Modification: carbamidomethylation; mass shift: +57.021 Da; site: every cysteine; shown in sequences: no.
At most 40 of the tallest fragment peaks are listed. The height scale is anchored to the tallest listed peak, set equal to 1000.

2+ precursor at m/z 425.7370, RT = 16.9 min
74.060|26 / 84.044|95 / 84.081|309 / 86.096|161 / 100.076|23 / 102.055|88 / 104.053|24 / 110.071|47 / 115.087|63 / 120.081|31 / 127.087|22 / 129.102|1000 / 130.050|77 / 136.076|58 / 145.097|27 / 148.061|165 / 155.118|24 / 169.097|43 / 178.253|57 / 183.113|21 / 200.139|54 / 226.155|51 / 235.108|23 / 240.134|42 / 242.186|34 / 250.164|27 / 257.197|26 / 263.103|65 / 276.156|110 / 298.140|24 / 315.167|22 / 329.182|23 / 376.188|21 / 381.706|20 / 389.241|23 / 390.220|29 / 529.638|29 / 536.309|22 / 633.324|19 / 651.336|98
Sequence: AKDFLKE (high, 99%)
Mods: none; Calculated mass: 849.4596 Da; Precursor mass error: -0.2 ppm; Share of listed intensity explained: 45%; Stretches of unproven order: none
Peak assignments:
| m/z | ion |
|---|---|
| 84.044 | imm E-H2O |
| 84.081 | imm K-NH3 |
| 86.096 | imm L/I |
| 102.055 | imm E |
| 120.081 | imm F |
| 130.050 | y1-H2O |
| 148.061 | y1 |
| 183.113 | b2-NH3 |
| 200.139 | b2 |
| 276.156 | y2 |
| 298.140 | b3-NH3 |
| 315.167 | b3 |
| 376.188 | internal DFL |
| 381.706 | y6-NH3^2 |
| 389.241 | y3 |
| 390.220 | y6^2 |
| 536.309 | y4 |
| 633.324 | y5-H2O |
| 651.336 | y5 |

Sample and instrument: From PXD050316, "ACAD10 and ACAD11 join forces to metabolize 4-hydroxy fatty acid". This one is from Homo sapiens. The study examines how ACAD10 and ACAD11 metabolize 4-hydroxy fatty acids and how ACAD10 is internally cleaved during maturation. This dataset contains proteomic analysis of HA-tagged ACAD10 pulled down from HepG2 cells, used to map the internal cleavage site of ACAD10 by searching with trypsin or GluC (semi-specific) digestion settings. The sample: material: cell lysate affinity pull-down; extract: anti-HA pull-down. The enzyme used for digestion was Glu-C. The peptide ions were fragmented by HCD; the mass spectrometer was Orbitrap Fusion Lumos.